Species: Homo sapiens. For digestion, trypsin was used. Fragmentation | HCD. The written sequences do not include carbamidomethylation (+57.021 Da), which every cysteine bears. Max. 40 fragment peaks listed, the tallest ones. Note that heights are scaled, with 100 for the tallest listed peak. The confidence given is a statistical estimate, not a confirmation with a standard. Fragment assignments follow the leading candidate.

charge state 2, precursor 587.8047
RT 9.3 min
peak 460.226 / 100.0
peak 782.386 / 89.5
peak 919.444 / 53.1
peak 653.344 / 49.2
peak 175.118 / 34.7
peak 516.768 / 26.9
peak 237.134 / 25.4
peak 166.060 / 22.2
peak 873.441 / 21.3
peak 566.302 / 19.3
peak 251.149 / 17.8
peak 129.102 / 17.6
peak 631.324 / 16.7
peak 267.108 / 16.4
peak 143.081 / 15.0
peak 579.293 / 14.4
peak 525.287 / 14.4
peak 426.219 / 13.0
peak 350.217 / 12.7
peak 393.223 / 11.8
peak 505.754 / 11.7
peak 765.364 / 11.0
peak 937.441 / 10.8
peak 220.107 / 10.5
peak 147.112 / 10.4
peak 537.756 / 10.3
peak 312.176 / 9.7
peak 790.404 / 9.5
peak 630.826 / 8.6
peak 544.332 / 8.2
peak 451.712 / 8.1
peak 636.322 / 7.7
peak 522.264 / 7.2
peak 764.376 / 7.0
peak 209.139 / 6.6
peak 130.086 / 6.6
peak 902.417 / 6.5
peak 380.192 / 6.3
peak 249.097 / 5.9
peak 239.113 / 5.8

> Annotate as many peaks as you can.
ion	m/z
y1 +R	175.118
y2 +H	312.176
y3 +N	426.219
y4 +V	525.287
y5 +Q	653.344
y6 +E	782.386
y7 +H	919.444
y7++	460.226
y8++ +I	516.768
b1 +(+43.01)-V	143.081
b3 +IH	393.223
b4 +E	522.264
y5-NH3	636.322
y6-H2O	764.376
y6-NH3	765.364
y7-NH3	902.417
y7-NH3++	451.712
parent-NH3++	579.293
HE-CO internal	239.113
HE-H2O internal	249.097
IH internal	251.149
HE internal	267.108
IHE internal	380.192

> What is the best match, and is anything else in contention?
(+43.01)-VIHEQVNHR (99%)

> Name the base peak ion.
Identity of m/z 460.226: y7++ - the last 7 residues (HEQVNHR), charge 2+.

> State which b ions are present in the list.
b1, b3 and b4.